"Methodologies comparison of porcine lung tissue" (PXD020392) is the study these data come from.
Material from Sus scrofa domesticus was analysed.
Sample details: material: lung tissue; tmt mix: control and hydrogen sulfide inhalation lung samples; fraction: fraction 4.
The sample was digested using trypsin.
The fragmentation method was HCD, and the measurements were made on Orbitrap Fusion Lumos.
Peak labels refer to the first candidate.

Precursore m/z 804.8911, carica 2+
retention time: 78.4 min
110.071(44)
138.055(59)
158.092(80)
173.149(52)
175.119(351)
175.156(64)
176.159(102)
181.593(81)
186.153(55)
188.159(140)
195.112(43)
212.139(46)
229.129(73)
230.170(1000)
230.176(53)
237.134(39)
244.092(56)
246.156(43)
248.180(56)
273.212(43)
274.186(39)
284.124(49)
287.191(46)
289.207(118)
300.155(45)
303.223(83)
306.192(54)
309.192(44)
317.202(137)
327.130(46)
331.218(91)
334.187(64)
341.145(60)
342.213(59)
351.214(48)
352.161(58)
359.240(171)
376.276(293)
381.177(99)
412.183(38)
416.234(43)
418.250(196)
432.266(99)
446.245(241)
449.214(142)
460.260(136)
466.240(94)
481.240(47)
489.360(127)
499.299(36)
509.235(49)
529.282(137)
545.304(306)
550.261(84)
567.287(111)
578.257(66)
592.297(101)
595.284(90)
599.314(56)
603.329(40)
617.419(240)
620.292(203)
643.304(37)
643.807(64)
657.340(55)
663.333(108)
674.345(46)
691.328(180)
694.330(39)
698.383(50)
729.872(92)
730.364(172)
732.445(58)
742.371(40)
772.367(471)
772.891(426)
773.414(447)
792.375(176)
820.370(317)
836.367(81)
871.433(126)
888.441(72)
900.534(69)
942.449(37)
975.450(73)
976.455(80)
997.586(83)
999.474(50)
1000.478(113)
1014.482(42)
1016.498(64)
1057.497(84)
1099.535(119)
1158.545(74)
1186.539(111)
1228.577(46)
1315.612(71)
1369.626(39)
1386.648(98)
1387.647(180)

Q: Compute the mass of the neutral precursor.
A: Neutral mass = 2 × (m/z − 1.00728) = 1607.768 Da.

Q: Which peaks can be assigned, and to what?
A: 230.170 = tag ion | 772.367 = b5-CH4SO | 773.414 = y7 | 772.891 = parent-CH4SO++ | 175.119 = y1 | 545.304 = y5 | 446.245 = b2 | 418.250 = a2 | 359.240 = y3 | 529.282 = b3-CH4SO | 317.202 = b1 | 871.433 = b6-CH4SO | 1099.535 = y10-CH4SO | 289.207 = a1 | 1000.478 = b7-CH4SO | 1186.539 = b9-CH4SO | 1057.497 = b8-CH4SO | 836.367 = b5 | 158.092 = y1-NH3 | 229.129 = y2-NH3 | 888.441 = y8 | 1016.498 = y9 | 342.213 = y3-NH3 | 657.340 = b4-CH4SO | 999.474 = y9-NH3 | 1228.577 = y11-CH4SO | 674.345 = y6 | 300.155 = int GEL | 246.156 = y2

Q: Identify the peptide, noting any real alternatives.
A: {"(tmt)-SEM(ox)QDVEGELAR": "99%"}

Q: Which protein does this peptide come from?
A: Laminin subunit gamma-2 (LAMC2, A0A4X1TYB6), residues 1049 to 1060; the same sequence is also encoded elsewhere (other genes: 7).

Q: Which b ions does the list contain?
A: b1, b2 and b5.